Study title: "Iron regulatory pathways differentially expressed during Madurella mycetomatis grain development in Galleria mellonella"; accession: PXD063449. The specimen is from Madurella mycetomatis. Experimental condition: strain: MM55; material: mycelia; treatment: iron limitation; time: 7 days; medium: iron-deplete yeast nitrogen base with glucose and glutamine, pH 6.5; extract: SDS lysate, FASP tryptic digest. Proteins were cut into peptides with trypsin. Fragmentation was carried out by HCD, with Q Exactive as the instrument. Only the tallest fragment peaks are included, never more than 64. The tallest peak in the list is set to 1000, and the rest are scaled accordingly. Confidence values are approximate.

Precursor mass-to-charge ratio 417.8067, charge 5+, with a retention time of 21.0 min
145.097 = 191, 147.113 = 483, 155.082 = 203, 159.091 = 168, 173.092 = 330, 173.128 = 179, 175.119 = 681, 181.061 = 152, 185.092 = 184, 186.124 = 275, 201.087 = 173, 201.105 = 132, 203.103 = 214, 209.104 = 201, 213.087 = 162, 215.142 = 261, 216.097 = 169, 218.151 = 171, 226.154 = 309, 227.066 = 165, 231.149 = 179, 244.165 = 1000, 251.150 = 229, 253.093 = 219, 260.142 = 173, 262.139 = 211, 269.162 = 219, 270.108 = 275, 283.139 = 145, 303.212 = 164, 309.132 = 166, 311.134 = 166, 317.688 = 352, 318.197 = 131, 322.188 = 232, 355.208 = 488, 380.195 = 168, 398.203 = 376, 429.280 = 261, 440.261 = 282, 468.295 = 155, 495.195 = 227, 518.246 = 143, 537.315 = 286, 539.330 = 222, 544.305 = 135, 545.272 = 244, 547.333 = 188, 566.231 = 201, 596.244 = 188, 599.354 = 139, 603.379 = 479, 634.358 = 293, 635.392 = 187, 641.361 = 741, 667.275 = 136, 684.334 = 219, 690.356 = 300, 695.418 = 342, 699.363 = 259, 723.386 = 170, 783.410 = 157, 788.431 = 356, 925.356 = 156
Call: ITADHGNAEEMKFPDGKPK, 0.90
Mods: none; Elemental formula: C90H141N25O30S; Error: -1.2 ppm; Intensity explained: 27%; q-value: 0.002; Cleavage: one end was not made by the enzyme; Order not fixed by the main ion series: I1-T2, A3-K12, G16-K17
Marked peaks: [(147.113, "y1"), (215.142, "b2"), (226.154, "y2-H2O"), (244.165, "y2"), (270.108, "int PDG"), (309.132, "int HGN"), (398.203, "int PDGK"), (429.280, "y4"), (544.305, "y5"), (641.361, "y6"), (788.431, "y7")]